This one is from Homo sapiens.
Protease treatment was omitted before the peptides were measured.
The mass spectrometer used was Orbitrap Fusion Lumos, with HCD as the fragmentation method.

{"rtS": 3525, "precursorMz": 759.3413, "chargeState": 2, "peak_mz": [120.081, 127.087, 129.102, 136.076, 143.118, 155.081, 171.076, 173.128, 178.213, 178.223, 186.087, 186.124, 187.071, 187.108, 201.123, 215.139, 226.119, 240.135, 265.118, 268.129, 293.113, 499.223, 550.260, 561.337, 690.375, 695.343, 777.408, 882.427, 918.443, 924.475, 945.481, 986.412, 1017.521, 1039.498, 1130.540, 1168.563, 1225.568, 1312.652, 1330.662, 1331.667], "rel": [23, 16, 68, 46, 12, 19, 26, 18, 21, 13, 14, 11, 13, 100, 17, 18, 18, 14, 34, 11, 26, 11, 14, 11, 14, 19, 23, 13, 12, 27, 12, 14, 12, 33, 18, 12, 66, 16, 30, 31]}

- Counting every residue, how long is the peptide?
  13 residues long.

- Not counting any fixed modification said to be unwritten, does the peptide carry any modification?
  No, there is none to report.

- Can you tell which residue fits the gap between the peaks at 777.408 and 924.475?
  Difference 147.067, in line with phenylalanine (F) (residue mass 147.068).

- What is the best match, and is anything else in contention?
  {"YEGEDFSETLTRA": "99%"}

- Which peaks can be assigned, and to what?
  120.081 [F immonium] | 136.076 [Y immonium] | 265.118 [a_2] | 293.113 [b_2] | 561.337 [y_5] | 690.375 [y_6] | 777.408 [y_7] | 924.475 [y_8] | 1039.498 [y_9] | 1225.568 [y_11]

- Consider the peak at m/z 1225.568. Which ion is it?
  Peak m/z 1225.568 -> y_11: the last 11 residues (GEDFSETLTRA), charge 1+.

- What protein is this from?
  Endoplasmic reticulum chaperone BiP (HSPA5, P11021), residues 313 to 325.